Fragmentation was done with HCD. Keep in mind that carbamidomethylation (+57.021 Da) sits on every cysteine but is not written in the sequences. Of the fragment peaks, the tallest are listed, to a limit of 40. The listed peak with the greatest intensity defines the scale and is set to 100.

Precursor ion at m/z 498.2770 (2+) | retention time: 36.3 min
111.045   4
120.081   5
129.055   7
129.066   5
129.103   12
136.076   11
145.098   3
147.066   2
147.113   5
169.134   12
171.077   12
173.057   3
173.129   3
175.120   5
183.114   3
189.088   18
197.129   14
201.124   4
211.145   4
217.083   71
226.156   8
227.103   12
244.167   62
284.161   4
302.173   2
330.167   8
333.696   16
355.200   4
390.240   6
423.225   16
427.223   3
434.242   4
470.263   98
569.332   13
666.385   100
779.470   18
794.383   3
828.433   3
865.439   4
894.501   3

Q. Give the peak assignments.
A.
y1 +K: 147.113
y2 +P: 244.167
y4 +PE: 470.263
y5 +V: 569.332
y6 +P: 666.385
y6²⁺: 333.696
y7 +L: 779.470
y7²⁺: 390.240
b2 +SE: 217.083
b3 +L: 330.167
b4 +P: 427.223
y1-H2O: 129.103
y2-H2O: 226.156
y3-H2O: 355.200
a2: 189.088
a3: 302.173
internal PV-CO: 169.134
internal PV: 197.129
internal LP: 211.145
internal PE: 227.103
internal PVPE: 423.225

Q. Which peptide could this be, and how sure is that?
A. SELPVPEPK (high, 99%)

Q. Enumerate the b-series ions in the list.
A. b2, b3 and b4.

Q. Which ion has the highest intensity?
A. Peak at m/z 666.385, assigned y6: the last 6 residues (PVPEPK), charge 1+.

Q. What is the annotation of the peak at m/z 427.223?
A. m/z 427.223 is b4: the first 4 residues (SELP), charge 1+.

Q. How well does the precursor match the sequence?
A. By calculation the m/z is 498.2740, which means an error of +6.0 ppm.